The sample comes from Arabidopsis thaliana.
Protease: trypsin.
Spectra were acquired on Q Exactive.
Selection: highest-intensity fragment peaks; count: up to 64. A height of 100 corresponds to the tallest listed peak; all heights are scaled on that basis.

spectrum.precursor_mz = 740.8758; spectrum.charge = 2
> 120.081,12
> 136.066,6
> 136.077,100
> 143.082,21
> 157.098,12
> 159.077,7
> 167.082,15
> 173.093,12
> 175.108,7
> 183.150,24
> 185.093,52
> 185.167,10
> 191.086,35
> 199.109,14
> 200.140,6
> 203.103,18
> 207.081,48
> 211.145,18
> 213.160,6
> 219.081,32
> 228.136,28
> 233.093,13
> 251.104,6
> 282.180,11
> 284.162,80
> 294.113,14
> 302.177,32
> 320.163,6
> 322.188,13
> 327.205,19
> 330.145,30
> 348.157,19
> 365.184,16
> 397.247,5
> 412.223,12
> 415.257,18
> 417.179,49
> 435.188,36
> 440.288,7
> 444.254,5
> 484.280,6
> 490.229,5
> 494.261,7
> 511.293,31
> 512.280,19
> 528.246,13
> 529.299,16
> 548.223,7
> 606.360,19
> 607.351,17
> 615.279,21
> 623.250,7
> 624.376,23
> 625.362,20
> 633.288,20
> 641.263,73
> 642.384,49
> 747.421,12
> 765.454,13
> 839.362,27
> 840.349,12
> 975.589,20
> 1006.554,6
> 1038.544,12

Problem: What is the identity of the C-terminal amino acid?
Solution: Glycine (G)

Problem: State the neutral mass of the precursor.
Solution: Mass (neutral) 1479.737 Da, computed as (m/z − 1.00728) × 2.

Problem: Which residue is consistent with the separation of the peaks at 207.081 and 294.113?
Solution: Here the gap is 87.032, a match for serine (S) with its residue mass of 87.032.

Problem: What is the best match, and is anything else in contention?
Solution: TTVINLPTPSYSMG
Conf.: 0.99

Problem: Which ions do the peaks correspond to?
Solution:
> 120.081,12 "unassigned"
> 136.066,6 "unassigned"
> 136.077,100 "immonium Y"
> 143.082,21 "unassigned"
> 157.098,12 "unassigned"
> 159.077,7 "unassigned"
> 167.082,15 "unassigned"
> 173.093,12 "unassigned"
> 175.108,7 "a(2)"
> 183.150,24 "internal LP-CO"
> 185.093,52 "b(2)-H2O"
> 185.167,10 "internal VI-CO"
> 191.086,35 "internal SM-CO"
> 199.109,14 "internal PT"
> 200.140,6 "internal IN-CO"
> 203.103,18 "b(2)"
> 207.081,48 "y(2)"
> 211.145,18 "internal LP"
> 213.160,6 "internal VI"
> 219.081,32 "internal SM"
> 228.136,28 "internal IN"
> 233.093,13 "internal SY-H2O"
> 251.104,6 "internal SY"
> 282.180,11 "unassigned"
> 284.162,80 "b(3)-H2O"
> 294.113,14 "y(3)"
> 302.177,32 "unassigned"
> 320.163,6 "unassigned"
> 322.188,13 "unassigned"
> 327.205,19 "internal VIN"
> 330.145,30 "internal PSY-H2O"
> 348.157,19 "internal PSY"
> 365.184,16 "unassigned"
> 397.247,5 "b(4)-H2O"
> 412.223,12 "unassigned"
> 415.257,18 "b(4)"
> 417.179,49 "unassigned"
> 435.188,36 "internal PSYS"
> 440.288,7 "internal VINL"
> 444.254,5 "unassigned"
> 484.280,6 "unassigned"
> 490.229,5 "unassigned"
> 494.261,7 "unassigned"
> 511.293,31 "b(5)-H2O"
> 512.280,19 "b(5)-NH3"
> 528.246,13 "unassigned"
> 529.299,16 "b(5)"
> 548.223,7 "unassigned"
> 606.360,19 "unassigned"
> 607.351,17 "unassigned"
> 615.279,21 "unassigned"
> 623.250,7 "y(6)-H2O"
> 624.376,23 "b(6)-H2O"
> 625.362,20 "b(6)-NH3"
> 633.288,20 "internal PTPSYS"
> 641.263,73 "y(6)"
> 642.384,49 "b(6)"
> 747.421,12 "unassigned"
> 765.454,13 "unassigned"
> 839.362,27 "y(8)"
> 840.349,12 "unassigned"
> 975.589,20 "unassigned"
> 1006.554,6 "b(10)-H2O"
> 1038.544,12 "unassigned"

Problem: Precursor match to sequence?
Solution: Calc. m/z 740.8712, error +6.2 ppm.

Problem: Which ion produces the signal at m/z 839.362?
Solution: The identity of the m/z 839.362 peak is y(8): the last 8 residues (PTPSYSMG), charge 1+.